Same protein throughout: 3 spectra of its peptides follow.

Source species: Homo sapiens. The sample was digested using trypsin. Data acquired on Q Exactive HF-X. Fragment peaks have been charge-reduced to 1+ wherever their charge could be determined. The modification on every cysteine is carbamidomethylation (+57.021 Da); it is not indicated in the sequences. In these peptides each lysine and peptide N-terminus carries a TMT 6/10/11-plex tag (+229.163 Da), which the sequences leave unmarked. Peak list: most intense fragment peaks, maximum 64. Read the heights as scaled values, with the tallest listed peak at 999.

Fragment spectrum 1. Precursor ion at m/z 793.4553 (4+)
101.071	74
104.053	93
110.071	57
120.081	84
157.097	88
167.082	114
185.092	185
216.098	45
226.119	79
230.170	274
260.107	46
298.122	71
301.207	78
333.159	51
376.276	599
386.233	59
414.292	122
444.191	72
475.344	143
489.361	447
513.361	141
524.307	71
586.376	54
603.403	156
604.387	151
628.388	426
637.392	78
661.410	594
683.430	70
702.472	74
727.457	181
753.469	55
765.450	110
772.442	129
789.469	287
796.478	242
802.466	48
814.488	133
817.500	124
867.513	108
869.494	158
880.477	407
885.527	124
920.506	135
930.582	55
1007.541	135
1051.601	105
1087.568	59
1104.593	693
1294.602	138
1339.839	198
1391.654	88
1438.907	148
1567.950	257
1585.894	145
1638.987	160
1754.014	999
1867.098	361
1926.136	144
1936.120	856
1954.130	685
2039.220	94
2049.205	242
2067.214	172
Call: ALVDVSAPKVEADLSLPSMQGDLK
Confidence: 99%
Competing matches: -
Ion assignments: imm. Q at 101.07; imm. M at 104.05; internal-PS-CO at 157.10; internal-PS-H2O at 167.08; internal-PS at 185.09; intact tag at 230.17; internal-MQ at 260.11; b1 at 301.21; y1 at 376.28; y5-H2O^2+ at 386.23; b2 at 414.29; internal-PSMQ at 444.19; y2 at 489.36; b3 at 513.36; y3-H2O at 586.38; y3 at 604.39; b4 at 628.39; y4 at 661.41; internal-PKVE at 683.43; b5 at 727.46; y5-NH3 at 772.44; y5 at 789.47; b6-H2O at 796.48; b6 at 814.49; b7-H2O at 867.51; internal-PKVEAD at 869.49; b7 at 885.53; y6 at 920.51; y7 at 1007.54; y8-NH3 at 1087.57; y8 at 1104.59; b9 at 1339.84; b10 at 1438.91; b11 at 1567.95; prec^2+ at 1585.89; b12 at 1638.99; b13 at 1754.01; b14 at 1867.10; a15 at 1926.14; b15-H2O at 1936.12; b15 at 1954.13; a16 at 2039.22; b16-H2O at 2049.21; b16 at 2067.21

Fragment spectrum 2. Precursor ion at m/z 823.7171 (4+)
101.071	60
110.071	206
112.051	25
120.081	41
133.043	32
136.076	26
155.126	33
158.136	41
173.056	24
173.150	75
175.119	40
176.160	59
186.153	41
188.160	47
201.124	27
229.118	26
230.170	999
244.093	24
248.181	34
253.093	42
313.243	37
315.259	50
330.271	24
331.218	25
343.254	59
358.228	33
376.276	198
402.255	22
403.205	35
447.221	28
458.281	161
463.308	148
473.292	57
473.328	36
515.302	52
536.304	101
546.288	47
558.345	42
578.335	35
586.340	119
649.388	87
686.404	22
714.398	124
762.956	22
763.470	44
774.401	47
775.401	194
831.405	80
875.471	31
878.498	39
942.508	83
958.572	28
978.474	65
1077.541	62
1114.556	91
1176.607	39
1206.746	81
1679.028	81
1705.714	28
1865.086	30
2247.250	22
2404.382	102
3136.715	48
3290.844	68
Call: LDGAQLDGDLSLADKDVTAKDSK
Confidence: 99%
Competing matches: -
Ion assignments: imm. Q at 101.07; intact tag at 230.17; internal-DGA at 244.09; a1 at 315.26; b1 at 343.25; y1 at 376.28; b2 at 458.28; y2 at 463.31; b3 at 515.30; a4 at 558.35; y3 at 578.34; b4 at 586.34; a5 at 686.40; b5 at 714.40; b7 at 942.51; b9 at 1114.56; y7 at 1206.75; y9 at 1679.03; y11 at 1865.09

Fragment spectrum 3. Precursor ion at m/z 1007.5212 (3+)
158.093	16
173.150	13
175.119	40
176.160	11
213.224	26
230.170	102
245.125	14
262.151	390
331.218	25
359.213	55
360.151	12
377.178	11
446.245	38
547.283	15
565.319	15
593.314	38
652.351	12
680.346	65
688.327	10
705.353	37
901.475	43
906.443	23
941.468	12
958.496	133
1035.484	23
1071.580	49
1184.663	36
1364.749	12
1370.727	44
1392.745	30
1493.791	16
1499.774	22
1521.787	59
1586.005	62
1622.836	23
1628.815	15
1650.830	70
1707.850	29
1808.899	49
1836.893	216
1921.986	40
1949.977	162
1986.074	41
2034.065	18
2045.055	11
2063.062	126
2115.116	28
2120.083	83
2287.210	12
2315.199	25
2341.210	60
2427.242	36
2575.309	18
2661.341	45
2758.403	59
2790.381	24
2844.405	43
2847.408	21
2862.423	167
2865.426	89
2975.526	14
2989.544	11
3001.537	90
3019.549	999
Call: ESFSPEEKEEGELIGPVGTGLDSR
Confidence: 99%
Competing matches: -
Ion assignments: y1-NH3 at 158.09; y1 at 175.12; intact tag at 230.17; y2-NH3 at 245.13; y2 at 262.15; a1 at 331.22; b1 at 359.21; y3-NH3 at 360.15; y3 at 377.18; b2 at 446.25; y5 at 547.28; a3 at 565.32; b3 at 593.31; a4 at 652.35; b4 at 680.35; y7-NH3 at 688.33; y7 at 705.35; y9 at 901.48; b6 at 906.44; y10-NH3 at 941.47; y10 at 958.50; b7 at 1035.48; y11 at 1071.58; y12 at 1184.66; a8 at 1364.75; y14 at 1370.73; b8 at 1392.75; a9 at 1493.79; y15 at 1499.77; b9 at 1521.79; a10 at 1622.84; y16 at 1628.82; b10 at 1650.83; b11 at 1707.85; a12 at 1808.90; b12 at 1836.89; a13 at 1921.99; b13 at 1949.98; y17 at 1986.07; b14-H2O at 2045.06; b14 at 2063.06; y18 at 2115.12; b15 at 2120.08; y20 at 2341.21; y22 at 2575.31

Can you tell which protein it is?
Protein AHNAK2 (AHNAK2, Q8IVF2).